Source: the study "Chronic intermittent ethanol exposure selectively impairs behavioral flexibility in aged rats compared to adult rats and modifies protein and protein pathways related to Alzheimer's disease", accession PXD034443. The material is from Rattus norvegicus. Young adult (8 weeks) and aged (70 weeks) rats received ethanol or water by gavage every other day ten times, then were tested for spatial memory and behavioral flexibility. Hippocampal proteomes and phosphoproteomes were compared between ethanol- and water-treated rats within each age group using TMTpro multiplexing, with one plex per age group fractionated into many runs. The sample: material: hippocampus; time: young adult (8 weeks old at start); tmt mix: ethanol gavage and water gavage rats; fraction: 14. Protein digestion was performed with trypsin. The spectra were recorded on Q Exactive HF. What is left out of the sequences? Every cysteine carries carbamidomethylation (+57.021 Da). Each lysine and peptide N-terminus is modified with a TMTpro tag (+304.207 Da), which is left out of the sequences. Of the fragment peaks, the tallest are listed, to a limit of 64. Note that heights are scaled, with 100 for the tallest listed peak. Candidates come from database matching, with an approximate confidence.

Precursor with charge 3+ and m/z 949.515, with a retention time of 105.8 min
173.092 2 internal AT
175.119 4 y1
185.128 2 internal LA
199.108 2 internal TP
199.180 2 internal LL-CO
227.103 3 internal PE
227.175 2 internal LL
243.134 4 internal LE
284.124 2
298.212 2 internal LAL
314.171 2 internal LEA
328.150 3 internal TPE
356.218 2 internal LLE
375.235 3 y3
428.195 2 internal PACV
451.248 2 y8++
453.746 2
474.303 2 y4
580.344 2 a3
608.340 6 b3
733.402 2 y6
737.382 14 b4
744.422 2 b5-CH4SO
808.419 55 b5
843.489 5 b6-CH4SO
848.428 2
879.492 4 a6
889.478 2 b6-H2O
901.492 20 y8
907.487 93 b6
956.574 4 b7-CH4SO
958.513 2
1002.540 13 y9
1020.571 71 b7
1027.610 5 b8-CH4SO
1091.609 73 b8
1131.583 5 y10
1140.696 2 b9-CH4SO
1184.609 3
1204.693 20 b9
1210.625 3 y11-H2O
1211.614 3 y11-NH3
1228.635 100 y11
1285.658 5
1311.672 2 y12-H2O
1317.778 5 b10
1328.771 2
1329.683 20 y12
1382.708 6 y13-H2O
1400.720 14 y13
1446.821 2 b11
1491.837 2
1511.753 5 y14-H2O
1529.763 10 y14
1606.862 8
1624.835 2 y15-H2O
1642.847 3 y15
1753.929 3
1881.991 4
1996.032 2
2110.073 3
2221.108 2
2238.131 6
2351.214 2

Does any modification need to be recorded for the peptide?
Yes, specifically oxidation on M1.

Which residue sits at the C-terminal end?
Arginine, R.

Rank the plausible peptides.
M[Oxidation]GVEAVLALLEATPETPACVVSLR
Match probability: 0.99

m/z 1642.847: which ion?
The ion observed at m/z 1642.847 is y15. It represents the last 15 residues (LEATPETPACVVSLR), charge 1+.

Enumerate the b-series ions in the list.
b3, b4, b5, b6, b7, b8, b9, b10 and b11.